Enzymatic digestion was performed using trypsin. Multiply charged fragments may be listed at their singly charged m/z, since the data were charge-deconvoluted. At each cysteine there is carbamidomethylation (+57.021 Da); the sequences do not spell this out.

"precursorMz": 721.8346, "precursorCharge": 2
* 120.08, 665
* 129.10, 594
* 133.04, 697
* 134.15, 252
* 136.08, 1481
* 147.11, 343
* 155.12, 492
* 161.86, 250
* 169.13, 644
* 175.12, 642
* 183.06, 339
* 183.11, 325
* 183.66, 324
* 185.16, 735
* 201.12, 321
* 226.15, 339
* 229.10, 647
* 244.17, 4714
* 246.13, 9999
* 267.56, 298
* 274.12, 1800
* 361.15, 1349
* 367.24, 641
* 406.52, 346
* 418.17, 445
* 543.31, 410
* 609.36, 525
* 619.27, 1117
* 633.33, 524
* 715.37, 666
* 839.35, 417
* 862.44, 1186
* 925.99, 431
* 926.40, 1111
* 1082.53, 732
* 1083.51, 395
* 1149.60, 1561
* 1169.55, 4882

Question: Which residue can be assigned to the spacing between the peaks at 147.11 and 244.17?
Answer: Difference 97.06, in line with proline (P) (residue mass 97.05).

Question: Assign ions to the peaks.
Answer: {"120.08": "imm F", "129.10": "y1-H2O", "133.04": "a1", "136.08": "imm Y", "147.11": "y1", "183.11": "LS-H2O internal", "201.12": "LS internal", "226.15": "y2-H2O", "244.17": "y2", "246.13": "a2", "274.12": "b2", "361.15": "b3", "418.17": "b4", "543.31": "y5", "715.37": "y7", "862.44": "y8", "1082.53": "y10", "1169.55": "y11"}

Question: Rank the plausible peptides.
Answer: {"CLSGYFGDALDPK": "99%"}

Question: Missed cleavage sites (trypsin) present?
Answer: The peptide contains none.

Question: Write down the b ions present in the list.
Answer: b2, b3 and b4.